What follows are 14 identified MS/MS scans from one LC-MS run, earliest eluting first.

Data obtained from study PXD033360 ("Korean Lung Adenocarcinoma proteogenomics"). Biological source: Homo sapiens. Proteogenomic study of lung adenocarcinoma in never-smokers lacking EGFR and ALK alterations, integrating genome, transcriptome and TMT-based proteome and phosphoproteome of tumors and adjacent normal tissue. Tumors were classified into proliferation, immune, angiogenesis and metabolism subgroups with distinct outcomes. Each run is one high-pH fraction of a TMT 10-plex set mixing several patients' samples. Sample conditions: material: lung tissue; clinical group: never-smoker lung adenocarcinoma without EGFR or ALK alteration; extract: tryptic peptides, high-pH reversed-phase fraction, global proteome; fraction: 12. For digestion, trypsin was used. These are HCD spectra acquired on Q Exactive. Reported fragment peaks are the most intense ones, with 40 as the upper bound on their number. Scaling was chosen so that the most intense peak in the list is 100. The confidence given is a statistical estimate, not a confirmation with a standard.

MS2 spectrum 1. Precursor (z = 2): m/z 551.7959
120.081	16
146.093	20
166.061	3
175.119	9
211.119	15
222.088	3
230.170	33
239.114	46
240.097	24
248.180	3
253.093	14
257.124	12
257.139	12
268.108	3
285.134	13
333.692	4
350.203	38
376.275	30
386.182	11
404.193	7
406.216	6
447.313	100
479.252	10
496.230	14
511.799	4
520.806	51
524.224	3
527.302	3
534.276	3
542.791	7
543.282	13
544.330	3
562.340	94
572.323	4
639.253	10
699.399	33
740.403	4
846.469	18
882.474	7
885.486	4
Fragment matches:
* 376.275 = y1 +K[TMT6plex]
* 447.313 = y2 +A
* 562.340 = y3 +D
* 699.399 = y4 +H
* 350.203 = y4^2
* 846.469 = y5 +F
* 257.124 = b2 +QQ
* 404.193 = b3 +F
* 544.330 = y3-H2O
* 479.252 = y6-NH3^2
* 239.114 = b2-H2O
* 240.097 = b2-NH3
* 386.182 = b3-H2O
* 524.224 = b4-NH3
* 639.253 = b5-NH3
* 542.791 = p-H2O^2
* 543.282 = p-NH3^2
* 253.093 = HD internal
* 257.139 = FH-CO internal
* 285.134 = FH internal
* 120.081 = immonium F
* 230.170 = tag ion
Best match: QQFHDAK[TMT6plex] [confident, 99%]
Mods: a TMT 6/10/11-plex tag on K7
Bonds covered: 5 of 6
Organism: Homo sapiens

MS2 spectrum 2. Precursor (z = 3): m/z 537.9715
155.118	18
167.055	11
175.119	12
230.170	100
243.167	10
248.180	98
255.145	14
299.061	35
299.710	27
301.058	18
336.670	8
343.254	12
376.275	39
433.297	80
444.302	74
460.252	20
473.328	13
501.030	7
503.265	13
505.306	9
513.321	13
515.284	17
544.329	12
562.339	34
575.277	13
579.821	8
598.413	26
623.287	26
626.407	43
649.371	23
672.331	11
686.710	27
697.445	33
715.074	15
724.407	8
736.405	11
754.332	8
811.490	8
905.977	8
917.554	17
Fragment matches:
* 376.275 = y1 +K[TMT6plex]
* 433.297 = y2 +G
* 562.339 = y3 +E
* 649.371 = y4 +S
* 736.405 = y5 +S
* 343.254 = b1 +[TMT6plex]-L
* 544.329 = y3-H2O
* 513.321 = b3-CH4SO
* 626.407 = b4-CH4SO
* 697.445 = b5-CH4SO
* 811.490 = b6-CH4SO
* 230.170 = tag ion
Best match: [TMT6plex]-LM[Oxidation]SLANSSEGK[TMT6plex] at M+1 [probable, 85%]
Mods: a TMT 6/10/11-plex tag on the N-terminus, oxidation on M2 and a TMT 6/10/11-plex tag on K11
Bonds covered: 6 of 10
Organism: Homo sapiens

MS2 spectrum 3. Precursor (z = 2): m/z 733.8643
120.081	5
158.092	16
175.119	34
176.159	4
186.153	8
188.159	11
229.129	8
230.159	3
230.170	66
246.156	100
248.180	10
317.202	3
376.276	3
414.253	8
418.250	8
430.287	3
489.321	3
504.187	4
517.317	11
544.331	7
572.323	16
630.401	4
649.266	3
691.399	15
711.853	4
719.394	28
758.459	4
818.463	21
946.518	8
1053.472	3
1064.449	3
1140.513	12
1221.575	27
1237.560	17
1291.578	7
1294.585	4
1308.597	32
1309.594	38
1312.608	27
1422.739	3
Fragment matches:
* 175.119 = y1 +R
* 246.156 = y2 +A
* 649.266 = y5 +QC[Carbamidomethyl]D
* 1053.472 = y9
* 1140.513 = y10 +S
* 414.253 = b2 +[TMT6plex]-PS
* 572.323 = b4 +GT
* 719.394 = b5 +F
* 818.463 = b6 +V
* 946.518 = b7 +Q
* 1221.575 = b9 +C[Carbamidomethyl]D
* 158.092 = y1-NH3
* 229.129 = y2-NH3
* 504.187 = y4-NH3
* 544.331 = a4
* 691.399 = a5
* 120.081 = immonium F
* 230.170 = tag ion
Best match: [TMT6plex]-PSGTFVQC[Carbamidomethyl]DAR [confident, 99%]
Mods: a TMT 6/10/11-plex tag on the N-terminus and carbamidomethylation on C8
Bonds covered: 8 of 10
Organism: Homo sapiens

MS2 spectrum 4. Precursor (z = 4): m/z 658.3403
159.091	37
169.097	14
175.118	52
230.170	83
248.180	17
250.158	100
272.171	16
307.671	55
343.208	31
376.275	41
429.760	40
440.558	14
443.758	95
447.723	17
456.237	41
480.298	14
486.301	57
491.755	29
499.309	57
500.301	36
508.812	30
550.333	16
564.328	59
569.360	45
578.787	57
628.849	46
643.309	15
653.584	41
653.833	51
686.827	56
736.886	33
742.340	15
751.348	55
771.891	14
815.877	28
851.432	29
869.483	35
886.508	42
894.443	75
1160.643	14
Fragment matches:
* 175.118 = y1 +R
* 272.171 = y2 +P
* 343.208 = y3 +A
* 499.309 = y4 +R
* 250.158 = y4^2
* 307.671 = y5^2 +D
* 456.237 = y8^2 +PAE
* 491.755 = y9^2 +A
* 578.787 = y11^2 +SS
* 643.309 = y12^2 +E
* 686.827 = y13^2 +S
* 751.348 = y14^2 +E
* 886.508 = b5
* 443.758 = b5^2
* 500.301 = b6^2 +L
* 564.328 = b7^2 +Q
* 628.849 = b8^2 +E
* 736.886 = b10^2 +SE
* 894.443 = y8-NH3
* 447.723 = y8-NH3^2
* 742.340 = y14-H2O^2
* 569.360 = b3-NH3
* 869.483 = b5-NH3
* 771.891 = b11-NH3^2
* 653.584 = p-NH3^4
* 169.097 = AP internal
* 159.091 = immonium W
* 230.170 = tag ion
* 653.833 = p-NH3^4 13C
Best match: [TMT6plex]-RVTWNLQESESSAPAEDRAPR at M+2 [confident, 99%]
Mods: a TMT 6/10/11-plex tag on the N-terminus
Bonds covered: 13 of 20
Organism: Homo sapiens

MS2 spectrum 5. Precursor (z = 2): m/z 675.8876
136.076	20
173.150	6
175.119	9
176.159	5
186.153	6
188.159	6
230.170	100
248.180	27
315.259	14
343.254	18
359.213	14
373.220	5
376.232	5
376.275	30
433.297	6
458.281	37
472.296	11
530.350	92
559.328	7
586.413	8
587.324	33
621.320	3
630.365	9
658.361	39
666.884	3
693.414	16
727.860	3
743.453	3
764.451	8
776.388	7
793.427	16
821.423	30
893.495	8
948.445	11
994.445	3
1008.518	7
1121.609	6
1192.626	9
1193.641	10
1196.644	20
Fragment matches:
* 376.275 = y1 +K[TMT6plex]
* 433.297 = y2 +G
* 530.350 = y3 +P
* 693.414 = y4 +Y
* 764.451 = y5 +A
* 893.495 = y6 +E
* 1008.518 = y7 +D
* 343.254 = b1 +[TMT6plex]-L
* 458.281 = b2 +D
* 587.324 = b3 +E
* 658.361 = b4 +A
* 821.423 = b5 +Y
* 315.259 = a1
* 559.328 = a3
* 630.365 = a4
* 793.427 = a5
* 666.884 = p-H2O^2
* 136.076 = immonium Y
* 230.170 = tag ion
Best match: [TMT6plex]-LDEAYPGK[TMT6plex] [confident, 99%]
Mods: a TMT 6/10/11-plex tag on the N-terminus and a TMT 6/10/11-plex tag on K8
Bonds covered: 7 of 7
Organism: Homo sapiens

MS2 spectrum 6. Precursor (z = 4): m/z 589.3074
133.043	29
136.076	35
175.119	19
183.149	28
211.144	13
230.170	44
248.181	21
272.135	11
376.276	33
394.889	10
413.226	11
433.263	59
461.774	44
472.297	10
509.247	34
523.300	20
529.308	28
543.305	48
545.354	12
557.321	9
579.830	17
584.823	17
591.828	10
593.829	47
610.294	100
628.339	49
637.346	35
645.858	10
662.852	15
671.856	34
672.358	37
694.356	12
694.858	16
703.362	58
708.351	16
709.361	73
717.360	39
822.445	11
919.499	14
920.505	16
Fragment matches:
* 175.119 = y1 +R
* 509.247 = y4 +GYN
* 610.294 = y5 +T
* 709.361 = y6 +V
* 822.445 = y7 +L
* 919.499 = y8 +P
* 433.263 = b3^2 +[TMT6plex]-K[TMT6plex]YD
* 461.774 = b4^2 +G
* 543.305 = b5^2 +Y
* 593.829 = b6^2 +T
* 637.346 = b7^2 +S
* 717.360 = b8^2 +C[Carbamidomethyl]
* 272.135 = y2-NH3
* 584.823 = b6-H2O^2
* 628.339 = b7-H2O^2
* 708.351 = b8-H2O^2
* 183.149 = PL-CO internal
* 211.144 = PL internal
* 133.043 = immonium C(cam)
* 136.076 = immonium Y
* 230.170 = tag ion
* 920.505 = y8 13C
Best match: [TMT6plex]-K[TMT6plex]YDGYTSC[Carbamidomethyl]PLVTGYNR at M+2 [confident, 99%]
Mods: a TMT 6/10/11-plex tag on the N-terminus, a TMT 6/10/11-plex tag on K1 and carbamidomethylation on C8
Bonds covered: 11 of 15
Organism: Homo sapiens

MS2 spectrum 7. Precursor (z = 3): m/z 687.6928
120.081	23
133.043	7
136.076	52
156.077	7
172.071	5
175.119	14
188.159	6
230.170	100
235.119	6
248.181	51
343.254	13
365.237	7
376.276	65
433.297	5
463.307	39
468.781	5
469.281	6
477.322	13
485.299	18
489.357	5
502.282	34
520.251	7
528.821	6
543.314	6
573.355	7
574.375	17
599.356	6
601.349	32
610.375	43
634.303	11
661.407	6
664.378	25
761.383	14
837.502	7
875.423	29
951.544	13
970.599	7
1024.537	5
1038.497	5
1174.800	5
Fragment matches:
* 376.276 = y1 +K[TMT6plex]
* 463.307 = y2 +S
* 610.375 = y3 +F
* 837.502 = y6 +GGL
* 951.544 = y7 +N
* 502.282 = b3 +[TMT6plex]-GSQ
* 601.349 = b4 +V
* 761.383 = b5 +C[Carbamidomethyl]
* 875.423 = b6 +N
* 573.355 = a4
* 172.071 = NG internal
* 120.081 = immonium F
* 133.043 = immonium C(cam)
* 136.076 = immonium Y
* 230.170 = tag ion
Best match: [TMT6plex]-GSQVC[Carbamidomethyl]NYANGGLFSK[TMT6plex] at M+1 [confident, 99%]
Mods: a TMT 6/10/11-plex tag on the N-terminus, carbamidomethylation on C5 and a TMT 6/10/11-plex tag on K15
Bonds covered: 9 of 14
Organism: Homo sapiens

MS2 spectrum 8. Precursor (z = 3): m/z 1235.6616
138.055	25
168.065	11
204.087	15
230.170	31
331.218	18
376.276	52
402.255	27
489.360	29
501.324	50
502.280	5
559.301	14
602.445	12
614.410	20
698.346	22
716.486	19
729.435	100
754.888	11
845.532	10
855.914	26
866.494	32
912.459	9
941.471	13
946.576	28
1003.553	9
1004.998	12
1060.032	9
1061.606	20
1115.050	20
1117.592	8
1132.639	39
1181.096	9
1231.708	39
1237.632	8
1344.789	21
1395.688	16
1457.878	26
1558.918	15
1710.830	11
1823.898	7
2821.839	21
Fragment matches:
* 376.276 = y1 +K[TMT6plex]
* 489.360 = y2 +L
* 602.445 = y3 +L
* 716.486 = y4 +N
* 845.532 = y5 +E
* 946.576 = y6 +T
* 1061.606 = y7 +D
* 1132.639 = y8 +A
* 1231.708 = y9 +V
* 1344.789 = y10 +I
* 1457.878 = y11 +L
* 1558.918 = y12 +T
* 331.218 = b1 +[TMT6plex]-T
* 402.255 = b2 +A
* 501.324 = b3 +V
* 614.410 = b4 +I
* 729.435 = b5 +D
* 866.494 = b6 +H
* 1003.553 = b7 +H
* 502.280 = b7^2
* 1117.592 = b8 +N
* 559.301 = b8^2
* 1395.688 = b10 +YD
* 698.346 = b10^2
* 754.888 = b11^2 +I
* 1710.830 = b13 +SD
* 855.914 = b13^2
* 1823.898 = b14 +L
* 912.459 = b14^2
* 1004.998 = b16^2 +GQ
* 1115.050 = b18-H2O^2
* 230.170 = tag ion
Best match: [TMT6plex]-TAVIDHHNYDISDLGQHTLIVADTENLLK[TMT6plex] at M+1 [probable, 95%]
Mods: a TMT 6/10/11-plex tag on the N-terminus and a TMT 6/10/11-plex tag on K29
Bonds covered: 25 of 28
Organism: Homo sapiens

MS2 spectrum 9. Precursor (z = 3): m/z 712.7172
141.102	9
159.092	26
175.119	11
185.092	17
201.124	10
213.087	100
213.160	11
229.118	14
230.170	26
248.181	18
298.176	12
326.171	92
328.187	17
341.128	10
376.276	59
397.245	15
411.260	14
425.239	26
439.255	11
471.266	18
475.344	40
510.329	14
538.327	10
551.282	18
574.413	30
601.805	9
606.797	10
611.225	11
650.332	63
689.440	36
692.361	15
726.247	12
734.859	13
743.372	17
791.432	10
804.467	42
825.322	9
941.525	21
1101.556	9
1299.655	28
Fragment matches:
* 376.276 = y1 +K[TMT6plex]
* 475.344 = y2 +V
* 574.413 = y3 +V
* 689.440 = y4 +D
* 804.467 = y5 +D
* 941.525 = y6 +H
* 471.266 = y6^2
* 1101.556 = y7 +C[Carbamidomethyl]
* 551.282 = y7^2
* 601.805 = y8^2 +T
* 1299.655 = y9 +P
* 650.332 = y9^2
* 743.372 = y10^2 +W
* 326.171 = b3 +IPD
* 439.255 = b4 +I
* 538.327 = b5 +V
* 734.859 = y10-NH3^2
* 298.176 = a3
* 411.260 = a4
* 510.329 = a5
* 185.092 = PD-CO internal
* 201.124 = DI-CO internal
* 213.087 = PD internal
* 213.160 = IV internal
* 229.118 = DI internal
* 328.187 = DIV internal
* 425.239 = PDIV internal
* 611.225 = PTC[Carbamidomethyl]HD internal
* 726.247 = PTC[Carbamidomethyl]HDD internal
* 159.092 = immonium W
* 230.170 = tag ion
Best match: IPDIVLWPTC[Carbamidomethyl]HDDVVK[TMT6plex] [confident, 99%]
Mods: carbamidomethylation on C10 and a TMT 6/10/11-plex tag on K16
Bonds covered: 13 of 15
Organism: Homo sapiens

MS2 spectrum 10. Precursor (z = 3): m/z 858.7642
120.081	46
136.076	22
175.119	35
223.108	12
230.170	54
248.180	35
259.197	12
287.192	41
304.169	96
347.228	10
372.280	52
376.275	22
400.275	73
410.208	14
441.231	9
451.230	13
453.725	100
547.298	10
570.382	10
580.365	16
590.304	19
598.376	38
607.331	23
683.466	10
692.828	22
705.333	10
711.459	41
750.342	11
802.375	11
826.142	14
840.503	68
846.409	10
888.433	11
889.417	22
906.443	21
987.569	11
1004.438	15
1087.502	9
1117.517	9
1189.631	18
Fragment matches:
* 175.119 = y1 +R
* 607.331 = y4 +FRE
* 304.169 = y4^2
* 410.208 = y6^2 +PD
* 906.443 = y7 +S
* 453.725 = y7^2
* 692.828 = y11^2
* 750.342 = y12^2 +D
* 1087.502 = y18^2
* 287.192 = b1 +[TMT6plex]-G
* 400.275 = b2 +L
* 598.376 = b4 +PT
* 711.459 = b5 +L
* 840.503 = b6 +E
* 987.569 = b7 +F
* 1189.631 = b9 +SD
* 590.304 = y4-NH3
* 705.333 = y5-NH3
* 888.433 = y7-H2O
* 889.417 = y7-NH3
* 1004.438 = y8-NH3
* 1117.517 = y9-NH3
* 580.365 = b4-H2O
* 259.197 = a1
* 372.280 = a2
* 570.382 = a4
* 683.466 = a5
* 441.231 = PTLE internal
* 120.081 = immonium F
* 136.076 = immonium Y
* 230.170 = tag ion
Best match: [TMT6plex]-GLPTLEFSDSYLDSPDFRER at M+1 [confident, 99%]
Mods: a TMT 6/10/11-plex tag on the N-terminus
Bonds covered: 12 of 19
Organism: Homo sapiens

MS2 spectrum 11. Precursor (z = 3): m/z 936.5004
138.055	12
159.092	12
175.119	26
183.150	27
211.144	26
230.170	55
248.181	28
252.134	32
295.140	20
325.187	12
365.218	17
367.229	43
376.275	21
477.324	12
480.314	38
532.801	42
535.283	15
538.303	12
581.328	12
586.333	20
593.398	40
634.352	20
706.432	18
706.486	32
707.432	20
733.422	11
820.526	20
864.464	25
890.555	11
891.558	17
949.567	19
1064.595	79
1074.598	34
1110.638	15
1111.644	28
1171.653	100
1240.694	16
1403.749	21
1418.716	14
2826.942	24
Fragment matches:
* 175.119 = y1 +R
* 535.283 = y5
* 634.352 = y6 +V
* 733.422 = y7 +V
* 864.464 = y8 +M
* 1074.598 = y10 +PL
* 1171.653 = y11 +P
* 586.333 = y11^2
* 1418.716 = y13 +SC[Carbamidomethyl]
* 367.229 = b1 +[TMT6plex]-H
* 480.314 = b2 +L
* 593.398 = b3 +L
* 706.486 = b4 +L
* 820.526 = b5 +N
* 949.567 = b6 +E
* 1064.595 = b7 +D
* 532.801 = b7^2
* 581.328 = b8^2 +P
* 1403.749 = p^2
* 183.150 = PL-CO internal
* 211.144 = PL internal
* 325.187 = PLN internal
* 538.303 = PPLMV internal
* 230.170 = tag ion
Best match: [TMT6plex]-HLLLNEDPLNSC[Carbamidomethyl]PPLMVVATTSR at M+1 [confident, 98%]
Mods: a TMT 6/10/11-plex tag on the N-terminus and carbamidomethylation on C12
Bonds covered: 16 of 22
Organism: Homo sapiens

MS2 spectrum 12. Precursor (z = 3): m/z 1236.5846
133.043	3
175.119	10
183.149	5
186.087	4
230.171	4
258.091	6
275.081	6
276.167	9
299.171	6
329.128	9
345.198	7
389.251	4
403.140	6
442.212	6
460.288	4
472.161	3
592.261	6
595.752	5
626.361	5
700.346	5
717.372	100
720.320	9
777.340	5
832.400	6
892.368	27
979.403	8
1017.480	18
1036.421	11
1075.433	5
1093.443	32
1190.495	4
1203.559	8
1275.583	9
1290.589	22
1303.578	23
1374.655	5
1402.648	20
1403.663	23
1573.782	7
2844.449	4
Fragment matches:
* 175.119 = y1 +R
* 276.167 = y2 +T
* 389.251 = y3 +I
* 460.288 = y4 +A
* 717.372 = y6 +PC[Carbamidomethyl]
* 832.400 = y7 +D
* 1017.480 = y9 +GQ
* 1203.559 = y10 +W
* 1290.589 = y11 +S
* 1403.663 = y12 +I
* 1573.782 = y14 +GI
* 345.198 = b1 +[TMT6plex]-D
* 592.261 = b3 +SC[Carbamidomethyl]
* 720.320 = b4 +Q
* 777.340 = b5 +G
* 892.368 = b6 +D
* 979.403 = b7 +S
* 1036.421 = b8 +G
* 1093.443 = b9 +G
* 1190.495 = b10 +P
* 1303.578 = b11 +L
* 1402.648 = b12 +V
* 700.346 = y6-NH3
* 1075.433 = b9-H2O
* 1275.583 = a11
* 1374.655 = a12
* 186.087 = QG internal
* 258.091 = PC[Carbamidomethyl] internal
* 275.081 = C[Carbamidomethyl]N internal
* 299.171 = LQG internal
* 329.128 = PC[Carbamidomethyl]A internal
* 403.140 = C[Carbamidomethyl]NQ internal
* 442.212 = PC[Carbamidomethyl]AI internal
* 133.043 = immonium C(cam)
* 230.171 = tag ion
Best match: [TMT6plex]-DSC[Carbamidomethyl]QGDSGGPLVC[Carbamidomethyl]NQSLQGIISWGQDPC[Carbamidomethyl]AITR at M+2 [probable, 95%]
Mods: a TMT 6/10/11-plex tag on the N-terminus, carbamidomethylation on C3, carbamidomethylation on C13 and carbamidomethylation on C28
Bonds covered: 22 of 31
Organism: Homo sapiens

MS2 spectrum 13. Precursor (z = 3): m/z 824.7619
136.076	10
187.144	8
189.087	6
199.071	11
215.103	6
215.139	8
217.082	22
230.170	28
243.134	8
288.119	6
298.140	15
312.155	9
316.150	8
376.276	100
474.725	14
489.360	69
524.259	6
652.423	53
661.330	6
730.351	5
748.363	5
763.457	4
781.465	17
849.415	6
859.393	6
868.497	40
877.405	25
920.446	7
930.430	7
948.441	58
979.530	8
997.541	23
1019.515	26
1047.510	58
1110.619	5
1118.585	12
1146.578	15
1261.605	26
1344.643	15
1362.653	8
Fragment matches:
* 376.276 = y1 +K[TMT6plex]
* 489.360 = y2 +L
* 652.423 = y3 +Y
* 781.465 = y4 +E
* 868.497 = y5 +S
* 997.541 = y6 +E
* 1110.619 = y7 +L
* 661.330 = b5
* 748.363 = b6 +S
* 877.405 = b7 +E
* 948.441 = b8 +A
* 474.725 = b8^2
* 1047.510 = b9 +V
* 524.259 = b9^2
* 1146.578 = b10 +V
* 1261.605 = b11 +D
* 1362.653 = b12 +T
* 763.457 = y4-H2O
* 979.530 = y6-H2O
* 730.351 = b6-H2O
* 859.393 = b7-H2O
* 930.430 = b8-H2O
* 1344.643 = b12-H2O
* 849.415 = a7
* 920.446 = a8
* 1019.515 = a9
* 1118.585 = a10
* 187.144 = TL-CO internal
* 189.087 = SE-CO internal
* 199.071 = SE-H2O internal
* 215.103 = VD internal
* 215.139 = TL internal
* 217.082 = SE internal
* 243.134 = LE internal
* 288.119 = SEA internal
* 298.140 = EVS-H2O internal
* 316.150 = EVS internal
* 136.076 = immonium Y
* 230.170 = tag ion
Best match: EFREVSEAVVDTLESEYLK[TMT6plex] [confident, 99%]
Mods: a TMT 6/10/11-plex tag on K19
Bonds covered: 14 of 18
Organism: Homo sapiens

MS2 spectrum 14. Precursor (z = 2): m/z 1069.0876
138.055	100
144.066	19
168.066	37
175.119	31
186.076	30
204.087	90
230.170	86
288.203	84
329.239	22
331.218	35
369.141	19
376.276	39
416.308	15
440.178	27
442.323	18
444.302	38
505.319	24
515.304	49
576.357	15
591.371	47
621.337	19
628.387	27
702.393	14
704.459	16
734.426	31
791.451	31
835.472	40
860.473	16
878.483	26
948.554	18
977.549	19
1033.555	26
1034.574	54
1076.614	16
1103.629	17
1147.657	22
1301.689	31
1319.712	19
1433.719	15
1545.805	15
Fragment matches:
* 175.119 = y1 +R
* 288.203 = y2 +L
* 1033.555 = y9
* 1545.805 = y14
* 331.218 = b1 +[TMT6plex]-T
* 444.302 = b2 +L
* 591.371 = b3 +F
* 704.459 = b4 +L
* 1103.629 = b8
* 416.308 = a2
* 230.170 = tag ion
Best match: [TMT6plex]-TLFLGNLDITVTESDLR at M+1 [probable, 85%]
Mods: a TMT 6/10/11-plex tag on the N-terminus
Bonds covered: 7 of 16
Organism: Homo sapiens